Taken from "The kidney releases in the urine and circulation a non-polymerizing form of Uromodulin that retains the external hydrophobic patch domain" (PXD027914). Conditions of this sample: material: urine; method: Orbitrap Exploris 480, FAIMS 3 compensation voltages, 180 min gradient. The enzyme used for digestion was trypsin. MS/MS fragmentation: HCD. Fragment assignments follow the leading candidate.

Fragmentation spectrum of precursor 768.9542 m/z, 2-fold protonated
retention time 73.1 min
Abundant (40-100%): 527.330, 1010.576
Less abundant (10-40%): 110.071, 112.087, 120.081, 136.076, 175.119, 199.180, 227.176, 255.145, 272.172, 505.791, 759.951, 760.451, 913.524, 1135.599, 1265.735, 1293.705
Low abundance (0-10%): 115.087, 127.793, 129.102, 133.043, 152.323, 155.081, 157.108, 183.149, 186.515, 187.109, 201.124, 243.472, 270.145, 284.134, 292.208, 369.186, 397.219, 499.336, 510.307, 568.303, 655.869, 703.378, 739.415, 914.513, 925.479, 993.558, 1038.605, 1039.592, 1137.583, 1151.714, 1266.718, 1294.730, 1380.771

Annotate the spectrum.
175.119 -> y1 +R | 272.172 -> y2 +P | 913.524 -> y8 | 1010.576 -> y9 +P | 505.791 -> y9++ | 655.869 -> y12++ +SGR | 227.176 -> b2 +IL | 527.330 -> b5 +SGR | 1038.605 -> b10 | 1265.735 -> b12 +LN | 157.108 -> y1-H2O | 255.145 -> y2-NH3 | 369.186 -> y3-NH3 | 993.558 -> y9-NH3 | 1293.705 -> y12-NH3 | 510.307 -> b5-NH3 | 199.180 -> a2 | 499.336 -> a5 | 759.951 -> p-H2O++ | 201.124 -> internal-LS | 112.087 -> R-NH3 immonium | 120.081 -> F immonium | 760.451 -> p-H2O++ iso1

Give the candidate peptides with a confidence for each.
ILSGRPPLGFLNPR, probability 99%

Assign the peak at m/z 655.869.
The m/z 655.869 peak is y12++, meaning the last 12 residues (SGRPPLGFLNPR), charge 2+.